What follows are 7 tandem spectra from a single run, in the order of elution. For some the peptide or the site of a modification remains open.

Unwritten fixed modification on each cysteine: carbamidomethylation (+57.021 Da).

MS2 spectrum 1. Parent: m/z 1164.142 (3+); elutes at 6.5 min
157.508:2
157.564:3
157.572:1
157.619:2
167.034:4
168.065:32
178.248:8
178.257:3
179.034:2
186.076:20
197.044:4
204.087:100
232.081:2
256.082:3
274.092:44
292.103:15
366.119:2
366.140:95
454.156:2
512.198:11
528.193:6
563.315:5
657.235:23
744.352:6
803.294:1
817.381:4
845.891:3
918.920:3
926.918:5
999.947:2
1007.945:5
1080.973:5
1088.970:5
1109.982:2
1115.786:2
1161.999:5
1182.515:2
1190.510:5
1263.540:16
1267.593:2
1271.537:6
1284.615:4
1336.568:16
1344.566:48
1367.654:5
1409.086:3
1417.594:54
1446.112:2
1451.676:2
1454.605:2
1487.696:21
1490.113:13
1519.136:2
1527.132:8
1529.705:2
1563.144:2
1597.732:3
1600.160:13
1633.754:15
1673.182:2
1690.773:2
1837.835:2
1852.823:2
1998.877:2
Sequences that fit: no reliable match

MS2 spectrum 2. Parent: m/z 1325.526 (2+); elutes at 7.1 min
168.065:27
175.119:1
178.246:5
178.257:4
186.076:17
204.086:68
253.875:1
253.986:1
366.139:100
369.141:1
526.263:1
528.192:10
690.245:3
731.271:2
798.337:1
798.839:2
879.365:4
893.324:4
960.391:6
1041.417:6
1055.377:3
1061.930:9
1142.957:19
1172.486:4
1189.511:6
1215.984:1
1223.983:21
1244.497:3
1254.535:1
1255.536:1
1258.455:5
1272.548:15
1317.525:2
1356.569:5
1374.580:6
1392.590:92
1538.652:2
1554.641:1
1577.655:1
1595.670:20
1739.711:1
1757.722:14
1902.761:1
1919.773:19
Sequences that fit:
1. EEQYNSTYR, glycosylated (about 1461 Da of glycan, composition uncertain) (confidence 90%)
Explained peaks: 175.119 y1; 526.263 y4; 369.141 b3-H2O; 168.065 HexNAc-2H2O oxonium; 186.076 HexNAc-H2O oxonium; 204.086 HexNAc oxonium; 366.139 HexHexNAc oxonium; 528.192 Hex2HexNAc oxonium; 798.337 Y2^2; 879.365 Y3^2; 960.391 Y4^2; 1041.417 Y5^2; 1189.511 Y0; 1392.590 Y1; 1595.670 Y2; 1757.722 Y3; 1919.773 Y4; 798.839 Y2^2+i

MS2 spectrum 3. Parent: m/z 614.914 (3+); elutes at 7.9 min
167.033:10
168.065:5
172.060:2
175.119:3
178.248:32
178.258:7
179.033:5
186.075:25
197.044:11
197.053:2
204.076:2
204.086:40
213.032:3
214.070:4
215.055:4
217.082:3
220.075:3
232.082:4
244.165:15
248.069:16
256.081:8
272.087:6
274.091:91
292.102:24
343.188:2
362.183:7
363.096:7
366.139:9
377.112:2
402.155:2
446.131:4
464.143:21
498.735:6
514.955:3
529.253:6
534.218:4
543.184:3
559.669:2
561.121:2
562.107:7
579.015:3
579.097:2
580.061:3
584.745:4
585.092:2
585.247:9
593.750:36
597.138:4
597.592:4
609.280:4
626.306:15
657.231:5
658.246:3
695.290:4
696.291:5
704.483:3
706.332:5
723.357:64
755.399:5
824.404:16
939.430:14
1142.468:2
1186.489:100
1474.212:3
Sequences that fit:
1. SCDTPPPCPR with O-linked sugar of composition HexNAc1Hex1NeuAc1 (+656.228 Da) (unlocalised) (confidence 90%)
Explained peaks: 175.119 y1; 529.253 y4; 626.306 y5; 723.357 y6; 362.183 y6^2; 824.404 y7; 939.430 y8; 248.069 b2; 363.096 b3; 464.143 b4; 658.246 b6; 609.280 y5-NH3; 706.332 y6-NH3; 446.131 b4-H2O; 543.184 b5-H2O; 220.075 a2; 168.065 HexNAc-2H2O oxonium; 186.075 HexNAc-H2O oxonium; 204.086 HexNAc oxonium; 274.091 NeuAc-H2O oxonium; 292.102 NeuAc oxonium; 366.139 HexHexNAc oxonium; 593.750 Y0^2; 657.231 HexHexNAcNeuAc oxonium; 695.290 Y1^2; 1186.489 Y0; 217.082 int. DT; 377.112 int. CDT

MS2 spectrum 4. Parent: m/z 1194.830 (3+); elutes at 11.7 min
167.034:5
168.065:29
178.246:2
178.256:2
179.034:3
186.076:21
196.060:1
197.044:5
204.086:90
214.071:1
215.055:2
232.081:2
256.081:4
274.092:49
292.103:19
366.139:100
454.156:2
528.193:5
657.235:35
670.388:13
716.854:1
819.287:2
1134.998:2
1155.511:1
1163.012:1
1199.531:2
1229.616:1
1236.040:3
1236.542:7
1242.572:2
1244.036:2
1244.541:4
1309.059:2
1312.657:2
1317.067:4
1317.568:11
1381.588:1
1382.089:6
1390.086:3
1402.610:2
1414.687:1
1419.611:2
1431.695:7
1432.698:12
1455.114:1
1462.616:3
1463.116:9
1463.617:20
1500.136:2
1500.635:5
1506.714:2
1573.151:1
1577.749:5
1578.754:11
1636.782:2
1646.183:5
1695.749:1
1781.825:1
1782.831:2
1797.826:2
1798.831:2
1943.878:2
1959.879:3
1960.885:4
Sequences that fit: not identified

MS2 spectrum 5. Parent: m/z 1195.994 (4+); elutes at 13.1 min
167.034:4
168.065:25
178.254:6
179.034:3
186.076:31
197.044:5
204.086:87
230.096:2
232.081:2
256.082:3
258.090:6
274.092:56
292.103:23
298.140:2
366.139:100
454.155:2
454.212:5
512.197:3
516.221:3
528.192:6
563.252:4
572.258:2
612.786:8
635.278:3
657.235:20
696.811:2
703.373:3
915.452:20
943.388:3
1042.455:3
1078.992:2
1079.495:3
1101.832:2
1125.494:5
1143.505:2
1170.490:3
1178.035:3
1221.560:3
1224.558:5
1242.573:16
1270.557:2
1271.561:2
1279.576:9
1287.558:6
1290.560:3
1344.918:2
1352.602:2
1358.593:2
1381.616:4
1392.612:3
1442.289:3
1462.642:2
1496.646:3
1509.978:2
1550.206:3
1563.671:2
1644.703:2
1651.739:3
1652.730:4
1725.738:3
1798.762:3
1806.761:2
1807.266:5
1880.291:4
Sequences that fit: no confident match

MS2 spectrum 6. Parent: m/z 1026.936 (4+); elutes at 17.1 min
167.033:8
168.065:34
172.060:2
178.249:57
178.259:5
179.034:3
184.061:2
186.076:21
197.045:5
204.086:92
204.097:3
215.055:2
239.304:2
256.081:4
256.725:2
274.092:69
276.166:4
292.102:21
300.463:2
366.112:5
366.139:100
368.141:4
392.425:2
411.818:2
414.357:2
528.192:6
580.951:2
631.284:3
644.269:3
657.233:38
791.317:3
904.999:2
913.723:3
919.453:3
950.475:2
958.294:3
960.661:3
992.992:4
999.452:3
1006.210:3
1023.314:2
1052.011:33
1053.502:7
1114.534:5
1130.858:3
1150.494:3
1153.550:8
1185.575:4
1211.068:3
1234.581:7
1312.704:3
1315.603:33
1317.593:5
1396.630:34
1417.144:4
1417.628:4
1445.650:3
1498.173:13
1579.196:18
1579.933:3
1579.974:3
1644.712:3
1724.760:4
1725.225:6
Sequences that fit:
1. KVCQDCPLLAPLN[Glycan:HexNAc4Hex5NeuAc2]DTR (confidence 90%)
Calculated mass: 4103.7067 Da
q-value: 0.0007
Source protein: Alpha-2-HS-glycoprotein (AHSG, P02765)
Order not shown by the fragments: K1-D5, P7-L9, P11-D14, T15-R16
Explained peaks: 276.166 y2; 631.284 b5; 791.317 b6; 1114.534 b9; 1185.575 b10; 168.065 HexNAc-2H2O oxonium; 186.076 HexNAc-H2O oxonium; 204.086 HexNAc oxonium; 274.092 NeuAc-H2O oxonium; 292.102 NeuAc oxonium; 366.139 HexHexNAc oxonium; 528.192 Hex2HexNAc oxonium; 657.233 HexHexNAcNeuAc oxonium; 950.475 Y0^2; 1052.011 Y1^2; 1153.550 Y2^2; 1234.581 Y3^2; 1315.603 Y4^2; 1396.630 Y5^2

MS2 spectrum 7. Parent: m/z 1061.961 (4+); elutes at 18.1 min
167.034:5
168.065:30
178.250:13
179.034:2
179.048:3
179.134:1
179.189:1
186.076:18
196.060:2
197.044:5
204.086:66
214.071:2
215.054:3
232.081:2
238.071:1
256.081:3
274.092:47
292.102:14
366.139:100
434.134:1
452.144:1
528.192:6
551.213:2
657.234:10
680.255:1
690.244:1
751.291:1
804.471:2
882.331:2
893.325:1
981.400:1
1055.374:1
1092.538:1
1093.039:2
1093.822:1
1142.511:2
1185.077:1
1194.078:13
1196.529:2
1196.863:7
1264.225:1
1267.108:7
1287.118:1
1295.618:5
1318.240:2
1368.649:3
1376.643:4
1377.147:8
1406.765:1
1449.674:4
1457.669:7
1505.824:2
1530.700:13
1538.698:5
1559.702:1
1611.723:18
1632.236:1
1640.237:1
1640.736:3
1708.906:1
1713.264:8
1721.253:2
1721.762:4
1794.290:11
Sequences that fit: no confident match

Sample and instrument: Species: Homo sapiens. Conditions of this sample: run type: pooled QC. Enzymatic digestion was performed using trypsin. Fragmentation: HCD; instrument: Orbitrap Fusion Lumos.